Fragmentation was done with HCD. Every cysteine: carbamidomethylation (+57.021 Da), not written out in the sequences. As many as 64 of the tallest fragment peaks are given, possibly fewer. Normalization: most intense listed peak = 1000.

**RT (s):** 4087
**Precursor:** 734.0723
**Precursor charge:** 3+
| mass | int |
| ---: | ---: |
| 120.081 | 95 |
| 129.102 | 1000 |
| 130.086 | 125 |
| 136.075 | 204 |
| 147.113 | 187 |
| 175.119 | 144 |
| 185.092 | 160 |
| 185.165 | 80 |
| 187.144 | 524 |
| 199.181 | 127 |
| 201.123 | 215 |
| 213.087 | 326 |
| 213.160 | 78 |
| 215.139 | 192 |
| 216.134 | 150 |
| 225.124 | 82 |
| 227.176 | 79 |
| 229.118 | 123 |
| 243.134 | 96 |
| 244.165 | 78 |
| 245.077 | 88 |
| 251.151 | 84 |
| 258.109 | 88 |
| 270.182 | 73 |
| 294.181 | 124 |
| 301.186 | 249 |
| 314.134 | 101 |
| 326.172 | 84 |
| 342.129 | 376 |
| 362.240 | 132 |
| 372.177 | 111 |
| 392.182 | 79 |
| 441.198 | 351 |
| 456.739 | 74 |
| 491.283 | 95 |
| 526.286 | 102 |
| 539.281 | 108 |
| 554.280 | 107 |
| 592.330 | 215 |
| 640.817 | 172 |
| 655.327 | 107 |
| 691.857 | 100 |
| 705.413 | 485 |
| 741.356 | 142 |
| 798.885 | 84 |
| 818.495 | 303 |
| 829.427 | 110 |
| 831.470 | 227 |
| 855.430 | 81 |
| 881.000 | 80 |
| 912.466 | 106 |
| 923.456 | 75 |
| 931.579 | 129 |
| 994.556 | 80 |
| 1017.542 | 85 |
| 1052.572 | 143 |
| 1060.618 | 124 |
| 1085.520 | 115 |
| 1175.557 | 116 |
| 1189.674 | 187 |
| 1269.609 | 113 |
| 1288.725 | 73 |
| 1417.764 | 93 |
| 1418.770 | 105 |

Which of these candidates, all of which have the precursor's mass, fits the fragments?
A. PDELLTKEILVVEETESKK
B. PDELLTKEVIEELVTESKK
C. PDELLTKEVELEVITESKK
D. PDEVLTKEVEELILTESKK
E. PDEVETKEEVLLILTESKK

PDEVLTKEVEELILTESKK (D). The number of matched b and y ions is 7 for A, 7 for B, 8 for C, 21 for D and 13 for E.

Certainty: 0.99
Assignments: y1-H2O = 129.102; internal LT-CO = 187.144; y6 = 705.413; b3 = 342.129; b4 = 441.198; b2 = 213.087; y7 = 818.495; internal EV-CO = 201.123; y5 = 592.330; internal LT = 215.139; y1 = 147.113; y10 = 1189.674; a2 = 185.092; internal SK = 216.134; y3 = 362.240; y8 = 931.579; internal LI-CO = 199.181; y1-NH3 = 130.086; y9 = 1060.618; internal EV = 229.118; b11 = 1269.609; internal EEL = 372.177; b5 = 554.280; b6 = 655.327; b8 = 912.466; y12 isotope = 1418.770; a5 = 526.286; a3 = 314.134; b12++ = 691.857; internal EL = 243.134; y4 = 491.283; y12 = 1417.764; internal DE = 245.077; internal EL-H2O = 225.124; y17++ = 994.556; internal VL-CO = 185.165; internal LI = 227.176; internal VL = 213.160; b8++ = 456.739; y11 = 1288.725